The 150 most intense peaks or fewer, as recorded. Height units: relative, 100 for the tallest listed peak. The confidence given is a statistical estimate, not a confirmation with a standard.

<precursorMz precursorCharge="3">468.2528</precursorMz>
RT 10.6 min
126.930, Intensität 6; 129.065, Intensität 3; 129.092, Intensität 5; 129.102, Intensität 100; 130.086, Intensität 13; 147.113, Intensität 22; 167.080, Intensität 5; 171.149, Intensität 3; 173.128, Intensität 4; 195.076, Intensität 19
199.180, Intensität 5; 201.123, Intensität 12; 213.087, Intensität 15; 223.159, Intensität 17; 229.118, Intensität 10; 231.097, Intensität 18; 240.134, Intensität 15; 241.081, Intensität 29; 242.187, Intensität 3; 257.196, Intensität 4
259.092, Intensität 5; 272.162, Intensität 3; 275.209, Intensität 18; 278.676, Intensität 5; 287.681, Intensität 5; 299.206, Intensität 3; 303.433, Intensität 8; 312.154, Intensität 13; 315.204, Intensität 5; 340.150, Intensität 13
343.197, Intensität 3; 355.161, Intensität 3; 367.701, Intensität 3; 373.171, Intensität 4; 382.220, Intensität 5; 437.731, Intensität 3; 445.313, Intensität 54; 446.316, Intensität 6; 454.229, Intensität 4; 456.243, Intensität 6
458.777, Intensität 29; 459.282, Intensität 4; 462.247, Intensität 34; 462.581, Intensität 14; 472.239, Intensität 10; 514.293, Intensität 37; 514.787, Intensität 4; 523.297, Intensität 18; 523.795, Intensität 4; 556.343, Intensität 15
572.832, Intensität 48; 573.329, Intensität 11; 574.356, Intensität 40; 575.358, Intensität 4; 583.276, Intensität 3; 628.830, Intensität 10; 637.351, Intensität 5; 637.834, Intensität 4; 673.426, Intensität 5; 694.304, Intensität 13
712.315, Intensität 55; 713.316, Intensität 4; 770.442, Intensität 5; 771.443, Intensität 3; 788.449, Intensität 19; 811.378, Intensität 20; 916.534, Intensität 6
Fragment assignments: y1 +K (147.113); y2 +K (275.209); y4 +GL (445.313); y4 2+ (223.159); y5 +E (574.356); y5 2+ (287.681); y6 +V (673.426); y7 +D (788.449); y8 2+ +K (458.777); y9 2+ +E (523.297); y10 2+ +V (572.832); y11 2+ +E (637.351); b2 +EE (259.092); b11 2+ (628.830); y1-H2O (129.102); y1-NH3 (130.086); y2-H2O (257.196); y5-H2O (556.343); y5-H2O 2+ (278.676); y7-H2O (770.442); y9-H2O 2+ (514.293); y9-NH3 2+ (514.787); b2-H2O (241.081); b3-H2O (340.150); b6-H2O (712.315); b7-H2O (811.378); a2 (231.097); precursor-H2O 3+ (462.247); EV-CO internal (201.123); EV internal (229.118); LK internal (242.187); GLK internal (299.206); KDV internal (343.197); EKD-H2O internal (355.161); EKD internal (373.171); VEKD internal (472.239); y4 M+1 (446.316); y8 2+ M+1 (459.282); precursor-H2O 3+ M+1 (462.581); y9 2+ M+1 (523.795); y10 2+ M+1 (573.329); y5 M+1 (575.358); b6-H2O M+1 (713.316); y7-H2O M+1 (771.443)
Peptide call: EEVEKDVEGLKK (firm)
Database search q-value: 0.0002; Neutral mass: 1401.737 Da; Order not shown by the fragments: G9-L10

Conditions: Digestion protease: trypsin. Fragmentation: HCD.